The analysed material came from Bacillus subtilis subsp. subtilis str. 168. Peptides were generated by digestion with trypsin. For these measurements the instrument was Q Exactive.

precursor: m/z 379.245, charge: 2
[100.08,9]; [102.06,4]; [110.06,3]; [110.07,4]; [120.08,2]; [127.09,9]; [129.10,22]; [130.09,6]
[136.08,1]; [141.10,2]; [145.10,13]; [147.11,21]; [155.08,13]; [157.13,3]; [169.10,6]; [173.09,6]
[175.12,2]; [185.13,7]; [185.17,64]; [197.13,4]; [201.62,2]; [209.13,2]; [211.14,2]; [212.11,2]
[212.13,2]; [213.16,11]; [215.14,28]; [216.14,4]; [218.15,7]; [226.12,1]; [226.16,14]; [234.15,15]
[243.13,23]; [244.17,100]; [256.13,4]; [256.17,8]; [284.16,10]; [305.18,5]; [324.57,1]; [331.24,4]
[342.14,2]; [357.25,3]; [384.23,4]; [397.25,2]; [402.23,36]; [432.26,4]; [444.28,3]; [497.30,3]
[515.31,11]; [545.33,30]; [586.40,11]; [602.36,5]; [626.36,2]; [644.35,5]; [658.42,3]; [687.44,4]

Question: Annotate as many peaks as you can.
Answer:
| m/z | ion |
|---|---|
| 147.11 | y1 +K |
| 244.17 | y2 +P |
| 444.28 | y4 +SI |
| 545.33 | y5 +T |
| 658.42 | y6 +I |
| 213.16 | b2 +VI |
| 129.10 | y1-18 |
| 130.09 | y1-17 |
| 226.16 | y2-18 |
| 185.17 | a2 |
| 197.13 | int. IT-18 |
| 211.14 | int. IP |
| 215.14 | int. IT |

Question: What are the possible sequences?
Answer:
1) VITSIPK (very high, 99%)

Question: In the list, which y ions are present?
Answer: y1, y2, y4, y5 and y6.

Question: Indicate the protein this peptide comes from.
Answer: Putative phosphatase YxeH (yxeH, P54947), residues 165 to 171.